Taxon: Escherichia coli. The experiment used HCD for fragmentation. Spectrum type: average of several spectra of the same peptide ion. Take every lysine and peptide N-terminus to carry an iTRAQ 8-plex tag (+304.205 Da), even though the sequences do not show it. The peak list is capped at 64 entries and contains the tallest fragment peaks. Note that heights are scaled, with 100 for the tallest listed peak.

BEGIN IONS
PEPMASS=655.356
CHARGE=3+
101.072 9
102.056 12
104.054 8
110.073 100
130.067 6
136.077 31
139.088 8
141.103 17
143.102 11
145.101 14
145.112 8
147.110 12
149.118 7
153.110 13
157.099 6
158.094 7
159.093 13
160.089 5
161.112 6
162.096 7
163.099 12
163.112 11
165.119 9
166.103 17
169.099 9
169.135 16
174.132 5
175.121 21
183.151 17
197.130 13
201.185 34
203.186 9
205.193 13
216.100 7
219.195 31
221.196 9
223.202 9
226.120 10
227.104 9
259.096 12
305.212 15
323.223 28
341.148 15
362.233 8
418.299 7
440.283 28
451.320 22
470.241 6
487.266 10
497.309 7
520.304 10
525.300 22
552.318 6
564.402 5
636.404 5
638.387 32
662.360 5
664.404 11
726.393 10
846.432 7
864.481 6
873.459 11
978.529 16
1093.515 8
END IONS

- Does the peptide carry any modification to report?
  No, nothing to report.

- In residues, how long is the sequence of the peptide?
  The peptide has 15 residues.

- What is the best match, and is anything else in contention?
  GYLPENLFAPAPQSR (confidence 0.99)

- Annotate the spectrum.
  imm Q: 101.072
imm E: 102.056
imm Y: 136.077
y1-NH3: 158.094
y1: 175.121
cleaved tag: 305.212
int PEN: 341.148
b1: 362.233
y4-NH3: 470.241
y4: 487.266
a2: 497.309
b2: 525.300
b3: 638.387
y7: 726.393
b5: 864.481
y8: 873.459
b6: 978.529

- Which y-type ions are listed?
  y1, y4, y7 and y8.

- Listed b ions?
  b1, b2, b3, b5 and b6.

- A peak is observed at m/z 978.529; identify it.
  m/z 978.529, ion b6, the first 6 residues (GYLPEN), charge 1+.

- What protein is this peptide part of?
  Adenosylmethionine-8-amino-7-oxononanoate aminotransferase (bioA, P12995), residues 167 to 181.